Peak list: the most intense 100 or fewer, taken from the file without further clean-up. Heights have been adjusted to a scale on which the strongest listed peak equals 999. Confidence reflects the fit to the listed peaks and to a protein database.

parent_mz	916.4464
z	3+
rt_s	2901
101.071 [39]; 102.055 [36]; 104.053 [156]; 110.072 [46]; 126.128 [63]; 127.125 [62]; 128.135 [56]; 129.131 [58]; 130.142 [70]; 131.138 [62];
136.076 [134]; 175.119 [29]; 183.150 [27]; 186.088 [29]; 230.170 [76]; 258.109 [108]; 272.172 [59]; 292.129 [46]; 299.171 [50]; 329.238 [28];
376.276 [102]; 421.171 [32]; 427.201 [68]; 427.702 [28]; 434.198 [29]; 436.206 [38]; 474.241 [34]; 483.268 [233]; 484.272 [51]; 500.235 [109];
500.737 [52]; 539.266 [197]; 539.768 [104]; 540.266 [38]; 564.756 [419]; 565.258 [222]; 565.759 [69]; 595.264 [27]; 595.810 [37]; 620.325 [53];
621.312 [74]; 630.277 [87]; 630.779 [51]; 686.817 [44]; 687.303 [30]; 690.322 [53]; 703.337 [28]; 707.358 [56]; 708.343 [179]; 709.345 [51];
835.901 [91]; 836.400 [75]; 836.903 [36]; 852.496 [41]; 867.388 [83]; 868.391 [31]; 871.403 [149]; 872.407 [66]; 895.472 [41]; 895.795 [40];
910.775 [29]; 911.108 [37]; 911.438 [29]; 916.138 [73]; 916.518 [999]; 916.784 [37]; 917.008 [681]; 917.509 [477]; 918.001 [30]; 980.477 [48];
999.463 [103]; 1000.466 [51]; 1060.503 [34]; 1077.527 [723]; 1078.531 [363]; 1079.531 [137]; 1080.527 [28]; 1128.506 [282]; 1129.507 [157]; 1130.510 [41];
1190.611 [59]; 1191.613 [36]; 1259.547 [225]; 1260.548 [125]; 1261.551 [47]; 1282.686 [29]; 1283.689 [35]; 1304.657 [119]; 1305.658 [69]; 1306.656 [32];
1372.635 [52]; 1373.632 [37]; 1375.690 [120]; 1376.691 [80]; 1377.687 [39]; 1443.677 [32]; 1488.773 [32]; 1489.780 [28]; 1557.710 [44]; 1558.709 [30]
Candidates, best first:
- (+229.16)-DEFSYQEMIANLPLC(+57.02)SHPNPR, probability 99%
Calculated mass: 2746.3046 Da
Error: +4.6 ppm
Residues the ladder does not order: D1-E2, P18-N19
Identified fragments:
175.12: y1
272.17: y2
483.27: y4
620.33: y5
707.36: y6
867.39: y7
434.20: y7^2+
980.48: y8
1077.53: y9
539.27: y9^2+
1190.61: y10
595.81: y10^2+
1304.66: y11
1375.69: y12
1488.77: y13
474.24: b2
621.31: b3
708.34: b4
871.40: b5
999.46: b6
1128.51: b7
1259.55: b8
1372.64: b9
1443.68: b10
1557.71: b11
1060.50: y9-NH3
910.78: prec-NH3^3+
186.09: AN internal
258.11: QE internal
292.13: YQ internal
299.17: IAN internal
421.17: YQE internal
595.26: PLC(+57.02)SH internal
101.07: imm. Q
102.06: imm. E
104.05: imm. M
110.07: imm. H
136.08: imm. Y
230.17: tag ion
126.13: reporter ion
127.13: reporter ion
128.14: reporter ion
129.13: reporter ion
130.14: reporter ion
131.14: reporter ion
484.27: y4 isotope
539.77: y9^2+ isotope
540.27: y9^2+ 2nd isotope
709.35: b4 isotope
868.39: y7 isotope
872.41: b5 isotope
911.11: prec-NH3^3+ isotope
911.44: prec-NH3^3+ 2nd isotope
1000.47: b6 isotope
1078.53: y9 isotope
1079.53: y9 2nd isotope
1080.53: y9 3rd isotope
1129.51: b7 isotope
1130.51: b7 2nd isotope
1191.61: y10 isotope
1260.55: b8 isotope
1261.55: b8 2nd isotope
1305.66: y11 isotope
1306.66: y11 2nd isotope
1373.63: b9 isotope
1376.69: y12 isotope
1377.69: y12 2nd isotope
1489.78: y13 isotope
1558.71: b11 isotope

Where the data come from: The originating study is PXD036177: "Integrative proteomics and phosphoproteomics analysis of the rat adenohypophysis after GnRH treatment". Organism of origin: Rattus norvegicus. The sample: material: adenohypophysis; multiplexed conditions: negative control and GnRH (gonadorelin) treated. Digestion enzyme: trypsin. Spectra were recorded on Q Exactive HF using HCD fragmentation.